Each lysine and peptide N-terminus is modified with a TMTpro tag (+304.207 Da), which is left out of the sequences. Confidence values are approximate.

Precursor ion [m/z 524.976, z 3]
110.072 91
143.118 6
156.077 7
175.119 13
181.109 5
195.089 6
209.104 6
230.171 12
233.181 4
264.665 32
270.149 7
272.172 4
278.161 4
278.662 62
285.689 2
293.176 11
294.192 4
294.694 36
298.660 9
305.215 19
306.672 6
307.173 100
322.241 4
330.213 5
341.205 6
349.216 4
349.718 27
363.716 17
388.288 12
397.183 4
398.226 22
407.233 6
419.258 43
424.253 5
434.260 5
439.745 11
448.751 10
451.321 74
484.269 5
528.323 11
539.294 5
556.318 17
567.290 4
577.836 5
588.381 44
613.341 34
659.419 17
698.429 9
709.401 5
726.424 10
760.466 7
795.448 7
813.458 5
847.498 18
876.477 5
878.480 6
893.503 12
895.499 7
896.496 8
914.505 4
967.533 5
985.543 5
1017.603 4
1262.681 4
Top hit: NHGISTAHK (99%)
Elemental formula: C56[13C]14H115N17[15N]4O19
Theoretical neutral mass: 1571.9029 Da
Share of listed intensity explained: 78%
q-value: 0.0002
Organism: Mus musculus
Measured neutral mass: 1571.906 Da
Labelled peaks: 110.072 H immonium, 181.109 int AH-CO, 195.089 int HG, 209.104 int AH, 270.149 b2-NH3 2+, 278.662 b2 2+, 294.694 y2 2+, 298.660 b3-NH3 2+, 305.215 intact tag, 307.173 b3 2+, 330.213 y3 2+, 363.716 b4 2+, 397.183 int STAH, 398.226 b5-H2O 2+, 407.233 b5 2+, 419.258 b1, 424.253 y5 2+, 448.751 b6-H2O 2+, 451.321 y1, 484.269 b7-H2O 2+, 528.323 a2, 539.294 b2-NH3, 556.318 b2, 577.836 y8 2+, 588.381 y2, 613.341 b3, 659.419 y3, 698.429 a4, 709.401 b4-NH3, 726.424 b4, 760.466 y4, 795.448 b5-H2O, 813.458 b5, 847.498 y5, 896.496 b6-H2O, 914.505 b6, 967.533 b7-H2O, 985.543 b7, 1017.603 y7

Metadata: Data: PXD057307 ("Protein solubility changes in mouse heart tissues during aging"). The material is from Mus musculus. Tissue fractions run on short SDS gels, in-gel trypsin digestion, 18-plex TMT labeling, pooled, basic pH reverse phase fractionation, nano C18 90 min gradient, Q Exactive HF data-dependent acquisition with HCD. Recorded for this sample: material: heart tissue; fraction: 40. Peptides were generated by digestion with trypsin. MS/MS on Q Exactive HF, fragmentation by HCD.